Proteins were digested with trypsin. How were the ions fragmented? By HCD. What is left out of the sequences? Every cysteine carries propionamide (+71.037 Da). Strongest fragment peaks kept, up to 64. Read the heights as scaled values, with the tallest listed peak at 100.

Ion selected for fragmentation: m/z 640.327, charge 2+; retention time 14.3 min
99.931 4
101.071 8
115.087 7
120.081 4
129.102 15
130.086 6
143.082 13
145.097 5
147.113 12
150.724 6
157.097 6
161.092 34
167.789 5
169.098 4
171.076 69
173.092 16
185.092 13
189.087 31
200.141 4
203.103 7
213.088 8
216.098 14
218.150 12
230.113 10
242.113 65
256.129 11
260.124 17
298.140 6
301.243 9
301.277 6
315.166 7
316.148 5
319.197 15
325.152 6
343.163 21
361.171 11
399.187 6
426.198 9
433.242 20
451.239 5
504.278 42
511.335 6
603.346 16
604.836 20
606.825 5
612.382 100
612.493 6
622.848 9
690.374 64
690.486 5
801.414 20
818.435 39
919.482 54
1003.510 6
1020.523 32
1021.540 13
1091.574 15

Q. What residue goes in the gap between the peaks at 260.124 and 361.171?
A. That is a gap of 101.047, so it matches threonine (T) (residue mass 101.048).

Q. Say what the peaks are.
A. 171.076 = b2-H2O, 242.113 = b3-H2O, 690.374 = y7, 919.482 = y9, 504.278 = y5, 818.435 = y8, 161.092 = a2, 1020.523 = y10, 189.087 = b2, 343.163 = b4-H2O, 801.414 = y8-NH3, 433.242 = y4, 260.124 = b3, 173.092 = int(AT), 603.346 = y6, 129.102 = y1-H2O, 319.197 = y3, 1091.574 = y11, 216.098 = int(QS), 185.092 = int(TT-H2O), 218.150 = y2, 147.113 = y1, 361.171 = b4, 230.113 = int(TQ), 101.071 = imm. Q, 315.166 = int(QSV), 203.103 = int(TT), 130.086 = y1-NH3, 1003.510 = y10-NH3, 145.097 = int(AT-CO), 451.239 = y9-H2O^2+, 200.141 = y2-H2O

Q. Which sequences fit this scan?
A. TSATTQSVANTAK 0.99

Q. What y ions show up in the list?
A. y1, y2, y3, y4, y5, y6, y7, y8, y9, y10 and y11.

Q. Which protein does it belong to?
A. Sugar phosphate transporter domain-containing protein (PANT1444_LOCUS14449, A0A7S0HSB8, Phaeocystis antarctica), residues 325 to 337.

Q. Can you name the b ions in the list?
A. b2, b3 and b4.